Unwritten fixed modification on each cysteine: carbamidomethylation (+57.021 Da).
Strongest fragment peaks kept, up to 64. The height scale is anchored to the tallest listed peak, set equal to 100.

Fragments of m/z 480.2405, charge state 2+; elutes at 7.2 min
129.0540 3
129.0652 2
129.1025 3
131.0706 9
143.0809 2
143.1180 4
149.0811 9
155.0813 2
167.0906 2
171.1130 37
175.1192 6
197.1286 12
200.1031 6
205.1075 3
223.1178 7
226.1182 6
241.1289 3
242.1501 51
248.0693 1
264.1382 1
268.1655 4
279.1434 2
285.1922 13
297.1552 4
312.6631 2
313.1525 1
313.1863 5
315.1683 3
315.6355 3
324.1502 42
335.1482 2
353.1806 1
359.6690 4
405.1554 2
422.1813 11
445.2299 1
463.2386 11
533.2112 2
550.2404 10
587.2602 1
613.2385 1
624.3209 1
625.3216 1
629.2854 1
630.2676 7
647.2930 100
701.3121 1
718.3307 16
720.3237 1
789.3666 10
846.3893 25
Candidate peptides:
1. LGAAPQSCR	0.99
Modifications: only the fixed ones
Chemical formula: C38H66N14O13S
Calculated monoisotopic mass: 958.4654 Da
Error: +1.0 ppm
Explained intensity: 82%
Source protein: Ras-associating and dilute domain-containing protein (Radil, Q69Z89)
Protein positions: 401-409
Organism: Mus musculus
Labelled peaks: 175.1192 -> y1, 335.1482 -> y2, 422.1813 -> y3, 550.2404 -> y4, 647.2930 -> y5, 324.1502 -> y5++, 718.3307 -> y6, 359.6690 -> y6++, 789.3666 -> y7, 846.3893 -> y8, 171.1130 -> b2, 242.1501 -> b3, 313.1863 -> b4, 405.1554 -> y3-NH3, 533.2112 -> y4-NH3, 629.2854 -> y5-H2O, 630.2676 -> y5-NH3, 315.6355 -> y5-NH3++, 143.1180 -> a2, 285.1922 -> a4, 129.0652 -> internal GA, 143.0809 -> internal AA, 200.1031 -> internal GAA, 226.1182 -> internal PQ, 248.0693 -> internal SC, 297.1552 -> internal APQ, 313.1525 -> internal PQS

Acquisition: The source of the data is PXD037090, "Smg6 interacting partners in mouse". The analysed material came from Mus musculus. Adult mouse testis lysate in nondenaturing buffer; IP with anti-SMG6, anti-SMG7 or rabbit IgG on Dynabeads Protein G; washed; nanoLC (C18, 30 min gradient) Orbitrap MS with HCD data-dependent acquisition. Sample conditions: material: testis lysate; treatment: immunoprecipitation with anti-SMG7. The digestion used trypsin. Spectra from LTQ Orbitrap Elite, fragmentation method HCD.